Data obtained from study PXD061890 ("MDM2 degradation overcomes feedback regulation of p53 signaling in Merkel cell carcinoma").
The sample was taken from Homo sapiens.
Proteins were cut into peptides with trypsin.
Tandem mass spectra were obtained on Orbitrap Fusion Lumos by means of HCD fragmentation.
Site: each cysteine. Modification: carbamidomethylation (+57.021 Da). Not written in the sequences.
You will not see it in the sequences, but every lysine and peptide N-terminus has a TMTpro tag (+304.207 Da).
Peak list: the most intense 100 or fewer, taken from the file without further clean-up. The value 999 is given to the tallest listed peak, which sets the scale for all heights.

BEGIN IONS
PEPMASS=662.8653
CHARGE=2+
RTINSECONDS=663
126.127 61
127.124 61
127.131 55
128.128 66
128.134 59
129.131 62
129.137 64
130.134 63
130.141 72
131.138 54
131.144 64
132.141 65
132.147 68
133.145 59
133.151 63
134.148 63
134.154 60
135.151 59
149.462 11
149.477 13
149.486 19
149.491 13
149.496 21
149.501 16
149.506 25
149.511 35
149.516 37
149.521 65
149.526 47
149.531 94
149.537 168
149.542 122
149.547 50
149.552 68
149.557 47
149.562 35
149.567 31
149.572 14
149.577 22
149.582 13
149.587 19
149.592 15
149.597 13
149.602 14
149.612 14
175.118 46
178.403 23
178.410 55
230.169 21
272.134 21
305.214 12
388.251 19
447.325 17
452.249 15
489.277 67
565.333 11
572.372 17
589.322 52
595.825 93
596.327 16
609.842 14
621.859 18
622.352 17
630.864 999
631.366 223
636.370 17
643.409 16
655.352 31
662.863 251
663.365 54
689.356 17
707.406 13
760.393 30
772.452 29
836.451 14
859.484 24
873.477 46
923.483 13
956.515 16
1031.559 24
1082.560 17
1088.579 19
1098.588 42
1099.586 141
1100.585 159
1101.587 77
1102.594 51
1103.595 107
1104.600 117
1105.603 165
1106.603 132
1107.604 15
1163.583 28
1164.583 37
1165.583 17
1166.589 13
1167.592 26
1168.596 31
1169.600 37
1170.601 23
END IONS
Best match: M(ox)LAAESINR [0.90]
Modified residues: oxidation on M1; Precursor error: +1.4 ppm; Matched intensity: 53%; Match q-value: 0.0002; Neutral mass: 1323.716 Da; Order not shown by the fragments: I7-N8
Peak assignments: 126.127: tag reporter, 127.124: tag reporter, 127.131: tag reporter, 128.128: tag reporter, 128.134: tag reporter, 129.131: tag reporter, 129.137: tag reporter, 130.134: tag reporter, 130.141: tag reporter, 131.138: tag reporter, 131.144: tag reporter, 132.141: tag reporter, 132.147: tag reporter, 133.145: tag reporter, 133.151: tag reporter, 134.148: tag reporter, 134.154: tag reporter, 135.151: tag reporter, 175.118: y1, 272.134: y2-NH3, 305.214: whole tag, 452.249: b1, 489.277: y4, 565.333: b2, 572.372: b3-CH4SO, 630.864: prec-CH4SO(2+), 631.366: prec-CH4SO(2+) 13C, 636.370: b3, 643.409: b4-CH4SO, 662.863: prec(2+), 663.365: prec(2+) 13C, 689.356: y6, 707.406: b4, 760.393: y7, 772.452: b5-CH4SO, 836.451: b5, 859.484: b6-CH4SO, 873.477: y8, 923.483: b6